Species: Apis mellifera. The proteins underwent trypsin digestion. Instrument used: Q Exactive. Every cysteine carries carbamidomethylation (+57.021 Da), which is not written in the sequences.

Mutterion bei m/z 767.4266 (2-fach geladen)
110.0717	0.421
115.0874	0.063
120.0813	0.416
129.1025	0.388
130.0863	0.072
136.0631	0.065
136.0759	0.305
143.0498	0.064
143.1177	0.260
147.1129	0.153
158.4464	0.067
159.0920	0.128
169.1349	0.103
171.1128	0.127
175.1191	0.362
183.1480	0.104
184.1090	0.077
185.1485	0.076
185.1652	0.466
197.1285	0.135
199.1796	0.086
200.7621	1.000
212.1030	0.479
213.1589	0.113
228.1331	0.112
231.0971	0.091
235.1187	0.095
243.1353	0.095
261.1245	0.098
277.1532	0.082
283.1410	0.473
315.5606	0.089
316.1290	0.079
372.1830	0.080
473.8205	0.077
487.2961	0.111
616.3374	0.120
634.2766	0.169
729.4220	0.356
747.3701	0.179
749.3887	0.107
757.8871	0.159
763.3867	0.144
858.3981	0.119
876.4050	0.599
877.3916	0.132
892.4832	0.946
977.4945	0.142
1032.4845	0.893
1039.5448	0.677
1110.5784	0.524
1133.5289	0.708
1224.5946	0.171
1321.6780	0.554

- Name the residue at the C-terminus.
  It is arginine (R).

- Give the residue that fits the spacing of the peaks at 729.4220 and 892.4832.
  gap=163.0612; residue=tyrosine (Y); residue mass=163.0633

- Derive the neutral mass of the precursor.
  From (m/z − 1.00728) × 2 we get 1532.839 Da.

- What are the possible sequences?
  #1 IVPNAFYLEQIAR, probability 0.99

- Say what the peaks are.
  120.0813 immonium F; 136.0759 immonium Y; 175.1191 y1; 185.1652 a2; 213.1589 b2; 283.1410 int(PNA); 487.2961 y4; 616.3374 y5; 729.4220 y6; 892.4832 y7; 1039.5448 y8; 1110.5784 y9; 1321.6780 y11

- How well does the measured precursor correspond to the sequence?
  Using the theoretical m/z of 767.4248, one obtains an error of +2.3 ppm.